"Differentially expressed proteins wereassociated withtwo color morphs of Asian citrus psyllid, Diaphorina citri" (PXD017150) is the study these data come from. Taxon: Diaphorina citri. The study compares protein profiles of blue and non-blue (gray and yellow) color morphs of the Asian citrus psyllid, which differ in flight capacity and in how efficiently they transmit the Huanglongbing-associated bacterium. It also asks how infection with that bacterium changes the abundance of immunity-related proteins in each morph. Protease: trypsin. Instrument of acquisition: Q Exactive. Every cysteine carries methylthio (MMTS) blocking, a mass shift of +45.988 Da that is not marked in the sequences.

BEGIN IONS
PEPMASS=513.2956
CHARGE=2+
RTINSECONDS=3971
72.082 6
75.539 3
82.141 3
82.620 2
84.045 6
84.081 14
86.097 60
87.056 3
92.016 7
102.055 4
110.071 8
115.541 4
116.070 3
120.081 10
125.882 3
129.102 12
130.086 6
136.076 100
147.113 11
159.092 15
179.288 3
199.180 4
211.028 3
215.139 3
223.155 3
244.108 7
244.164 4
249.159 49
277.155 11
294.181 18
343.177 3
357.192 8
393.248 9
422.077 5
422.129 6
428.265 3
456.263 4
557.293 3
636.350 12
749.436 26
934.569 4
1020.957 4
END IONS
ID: YLIGWVFK, 99%
Formula: C54H76N10O10 | Calculated monoisotopic mass: 1024.5746 Da | Precursor mass error: +2.0 ppm | Explained intensity: 81% | Backbone bonds with an ion: 5 of 7 | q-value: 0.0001 | Residues whose order the peaks leave open: Y1-L2, G4-W5
Annotated peaks: {"immonium V": 72.082, "immonium K-NH3": 84.081, "immonium L/I": 86.097, "immonium F": 120.081, "y1-H2O+": 129.102, "y1-NH3+": 130.086, "immonium Y": 136.076, "y1+": 147.113, "immonium W": 159.092, "internal GW": 244.108, "a2+": 249.159, "b2+": 277.155, "y2+": 294.181, "internal GWV": 343.177, "internal IGW": 357.192, "y3+": 393.248, "internal IGWV": 456.263, "y5+": 636.350, "y6+": 749.436}